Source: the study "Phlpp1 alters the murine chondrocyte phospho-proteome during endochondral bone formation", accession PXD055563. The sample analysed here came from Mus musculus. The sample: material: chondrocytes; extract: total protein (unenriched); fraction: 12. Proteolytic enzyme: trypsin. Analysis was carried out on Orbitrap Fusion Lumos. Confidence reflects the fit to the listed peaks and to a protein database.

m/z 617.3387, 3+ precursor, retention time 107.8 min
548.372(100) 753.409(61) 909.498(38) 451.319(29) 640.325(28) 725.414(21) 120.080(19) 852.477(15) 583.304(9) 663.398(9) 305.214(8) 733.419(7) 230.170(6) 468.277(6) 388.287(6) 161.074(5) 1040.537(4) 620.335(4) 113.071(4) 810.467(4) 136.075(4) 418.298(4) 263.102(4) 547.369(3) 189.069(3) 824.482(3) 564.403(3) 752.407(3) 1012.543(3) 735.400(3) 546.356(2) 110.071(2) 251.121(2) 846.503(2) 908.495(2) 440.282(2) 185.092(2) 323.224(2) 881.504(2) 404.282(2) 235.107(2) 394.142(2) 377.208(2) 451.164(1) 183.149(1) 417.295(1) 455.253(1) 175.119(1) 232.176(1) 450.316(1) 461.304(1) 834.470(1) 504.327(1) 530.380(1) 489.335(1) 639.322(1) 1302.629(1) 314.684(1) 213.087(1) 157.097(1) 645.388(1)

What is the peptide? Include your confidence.
(tmtpro)-YDGLVGMFDPK(tmtpro)
Confidence: very strong, 99%

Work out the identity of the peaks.
| m/z | ion |
|---|---|
| 120.080 | Imm-F |
| 136.075 | Imm-Y |
| 157.097 | int(VG) |
| 161.074 | int(GM-CO) |
| 185.092 | int(DP-CO) |
| 189.069 | int(GM) |
| 213.087 | int(DP) |
| 235.107 | int(FD-CO) |
| 263.102 | int(FD) |
| 305.214 | intact tag |
| 394.142 | int(MFD) |
| 440.282 | a1 |
| 451.164 | int(GMFD) |
| 451.319 | y1 |
| 468.277 | b1 |
| 548.372 | y2 |
| 583.304 | b2 |
| 640.325 | b3 |
| 645.388 | y3-H2O |
| 663.398 | y3 |
| 725.414 | a4 |
| 735.400 | b4-H2O |
| 753.409 | b4 |
| 810.467 | y4 |
| 824.482 | a5 |
| 834.470 | b5-H2O |
| 852.477 | b5 |
| 881.504 | a6 |
| 909.498 | b6 |
| 1012.543 | a7 |
| 1040.537 | b7 |
| 1302.629 | b9 |